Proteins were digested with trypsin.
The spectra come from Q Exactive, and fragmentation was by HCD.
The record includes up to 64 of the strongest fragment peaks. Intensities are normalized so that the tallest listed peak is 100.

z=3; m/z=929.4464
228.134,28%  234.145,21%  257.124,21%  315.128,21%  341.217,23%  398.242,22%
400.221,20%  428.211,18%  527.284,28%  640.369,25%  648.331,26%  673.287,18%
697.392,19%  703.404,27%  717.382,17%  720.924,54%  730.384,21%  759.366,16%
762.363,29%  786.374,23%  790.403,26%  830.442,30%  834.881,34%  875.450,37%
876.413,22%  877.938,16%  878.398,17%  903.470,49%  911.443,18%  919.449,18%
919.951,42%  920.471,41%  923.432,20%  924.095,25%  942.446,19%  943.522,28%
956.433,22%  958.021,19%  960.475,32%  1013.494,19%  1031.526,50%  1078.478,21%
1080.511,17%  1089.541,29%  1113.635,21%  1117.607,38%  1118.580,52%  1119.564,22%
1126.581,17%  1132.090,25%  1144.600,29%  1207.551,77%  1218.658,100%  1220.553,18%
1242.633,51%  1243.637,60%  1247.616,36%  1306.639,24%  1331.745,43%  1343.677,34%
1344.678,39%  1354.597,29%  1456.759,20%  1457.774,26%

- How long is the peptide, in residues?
  It has 24 residues.

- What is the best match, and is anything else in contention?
  TREGNDLYEEFK[Carbamidomethyl]ESGVINADDLSK
Reliability: 90%

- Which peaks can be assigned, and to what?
  234.145 = y2, 648.331 = y6, 762.363 = y7, 875.450 = y8, 1031.526 = y10, 1118.580 = y11, 1247.616 = y12, 790.403 = y14^2, 919.449 = y16^2, 673.287 = b6, 786.374 = b7, 1078.478 = b9, 1354.597 = b11, 834.881 = b13^2, 878.398 = b14^2, 956.433 = b16^2, 1220.553 = b21^2, 923.432 = precursor-H2O^3, 398.242 = internal-VINA

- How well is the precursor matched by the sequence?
  The calculated m/z comes out at 929.4420, for an error of +4.7 ppm.